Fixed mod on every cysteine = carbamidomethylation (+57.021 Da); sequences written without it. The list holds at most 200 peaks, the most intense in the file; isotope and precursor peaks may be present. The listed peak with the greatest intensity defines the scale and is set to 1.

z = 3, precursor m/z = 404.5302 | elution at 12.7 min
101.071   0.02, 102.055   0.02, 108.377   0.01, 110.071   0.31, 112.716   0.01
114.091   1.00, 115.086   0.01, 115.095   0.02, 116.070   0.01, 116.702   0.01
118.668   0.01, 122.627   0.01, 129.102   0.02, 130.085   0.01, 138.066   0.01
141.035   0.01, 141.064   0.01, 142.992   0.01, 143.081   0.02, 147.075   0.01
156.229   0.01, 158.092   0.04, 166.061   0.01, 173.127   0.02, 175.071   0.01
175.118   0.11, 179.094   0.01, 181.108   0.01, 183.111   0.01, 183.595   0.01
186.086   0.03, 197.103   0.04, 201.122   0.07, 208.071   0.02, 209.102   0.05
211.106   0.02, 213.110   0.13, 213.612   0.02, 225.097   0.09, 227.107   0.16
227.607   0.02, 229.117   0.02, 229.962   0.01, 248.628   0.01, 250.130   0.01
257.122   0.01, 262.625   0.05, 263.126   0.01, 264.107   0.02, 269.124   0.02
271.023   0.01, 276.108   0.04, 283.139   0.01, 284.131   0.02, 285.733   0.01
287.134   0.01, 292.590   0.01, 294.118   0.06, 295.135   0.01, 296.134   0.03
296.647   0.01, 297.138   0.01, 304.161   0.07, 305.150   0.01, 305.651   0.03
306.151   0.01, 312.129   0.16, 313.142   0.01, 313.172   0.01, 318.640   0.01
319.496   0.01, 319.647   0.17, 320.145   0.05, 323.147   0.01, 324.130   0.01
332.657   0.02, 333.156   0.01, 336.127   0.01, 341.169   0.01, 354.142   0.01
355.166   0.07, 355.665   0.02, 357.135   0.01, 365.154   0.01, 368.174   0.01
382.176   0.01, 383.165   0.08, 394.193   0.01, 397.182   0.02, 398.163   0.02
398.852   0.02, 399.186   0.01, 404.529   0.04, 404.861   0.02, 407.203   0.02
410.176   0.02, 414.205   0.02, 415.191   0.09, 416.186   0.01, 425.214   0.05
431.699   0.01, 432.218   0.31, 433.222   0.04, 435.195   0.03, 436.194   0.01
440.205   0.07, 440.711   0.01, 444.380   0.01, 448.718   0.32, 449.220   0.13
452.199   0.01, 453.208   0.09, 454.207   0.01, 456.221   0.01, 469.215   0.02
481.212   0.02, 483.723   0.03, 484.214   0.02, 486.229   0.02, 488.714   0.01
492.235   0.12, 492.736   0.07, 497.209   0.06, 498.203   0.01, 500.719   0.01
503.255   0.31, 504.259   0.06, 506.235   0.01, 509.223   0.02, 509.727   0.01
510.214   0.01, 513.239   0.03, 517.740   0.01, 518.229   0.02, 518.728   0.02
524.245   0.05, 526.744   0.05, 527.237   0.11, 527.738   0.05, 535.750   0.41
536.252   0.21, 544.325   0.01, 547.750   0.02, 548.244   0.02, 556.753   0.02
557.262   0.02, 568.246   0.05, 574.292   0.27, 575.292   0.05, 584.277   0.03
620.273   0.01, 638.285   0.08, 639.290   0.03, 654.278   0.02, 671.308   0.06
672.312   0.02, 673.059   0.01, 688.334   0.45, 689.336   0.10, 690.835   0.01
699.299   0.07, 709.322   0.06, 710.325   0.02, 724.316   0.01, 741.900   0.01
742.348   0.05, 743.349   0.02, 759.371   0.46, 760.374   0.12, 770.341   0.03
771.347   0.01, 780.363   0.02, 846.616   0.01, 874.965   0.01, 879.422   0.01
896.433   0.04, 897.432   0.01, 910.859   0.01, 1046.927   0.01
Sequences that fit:
  (ac)-VSSHANAAQER: 99%
PTMs: acetylation on the N-terminus; Theoretical neutral mass: 1210.5691 Da; Mass error: -0.2 ppm; Intensity explained: 84%; Bonds covered: 10 of 10; Protein match: Caveolae-associated protein 3 (CAVIN3, Q969G5); Location: 88-98; Measured neutral mass: 1210.569 Da; Residues the ladder does not order: none
Explained peaks:
  101.07 immonium Q
  102.06 immonium E
  110.07 immonium H
  114.09 a1
  115.09 internal AA-CO
  115.10 a1 isotope
  143.08 internal AA
  147.08 internal SS-CO
  158.09 y1-NH3
  175.07 internal SS
  175.12 y1
  181.11 internal HA-CO
  186.09 internal AN
  197.10 internal SH-CO
  201.12 a2
  209.10 internal HA
  211.11 b2-H2O
  225.10 internal SH
  227.11 b4++
  227.61 b4++ isotope
  229.12 b2
  257.12 internal ANA
  262.63 b5++
  263.13 b5++ isotope
  287.13 y2-NH3
  294.12 internal SSH-H2O
  296.13 internal SHA
  297.14 internal SHA isotope
  304.16 y2
  312.13 internal SSH
  319.65 b6++
  320.15 b6++ isotope
  323.15 internal HAN
  355.17 b7++
  355.67 b7++ isotope
  383.17 internal SSHA
  398.85 parent-NH3+++
  399.19 parent-NH3+++ isotope
  404.53 parent+++
  404.86 parent+++ isotope
  410.18 internal SHAN
  414.21 y3-H2O
  415.19 y3-NH3
  425.21 a4
  432.22 y3
  433.22 y3 isotope
  435.20 b4-H2O
  436.19 b4-H2O isotope
  440.21 y8-NH3++
  440.71 y8-NH3++ isotope
  448.72 y8++
  449.22 y8++ isotope
  453.21 b4
  454.21 b4 isotope
  483.72 y9-NH3++
  486.23 y4-NH3
  492.24 y9++
  492.74 y9++ isotope
  503.26 y4
  504.26 y4 isotope
  506.24 b5-H2O
  524.25 b5
  526.74 y10-H2O++
  527.24 y10-NH3++
  527.74 y10-NH3++ isotope
  535.75 y10++
  536.25 y10++ isotope
  557.26 y5-NH3
  574.29 y5
  575.29 y5 isotope
  620.27 b6-H2O
  638.29 b6
  639.29 b6 isotope
  671.31 y6-NH3
  672.31 y6-NH3 isotope
  688.33 y6
  689.34 y6 isotope
  709.32 b7
  710.33 b7 isotope
  742.35 y7-NH3
  743.35 y7-NH3 isotope
  759.37 y7
  760.37 y7 isotope
  780.36 b8
  896.43 y8
  897.43 y8 isotope

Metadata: The specimen is from Homo sapiens. enzyme=trypsin. The experiment used HCD for fragmentation.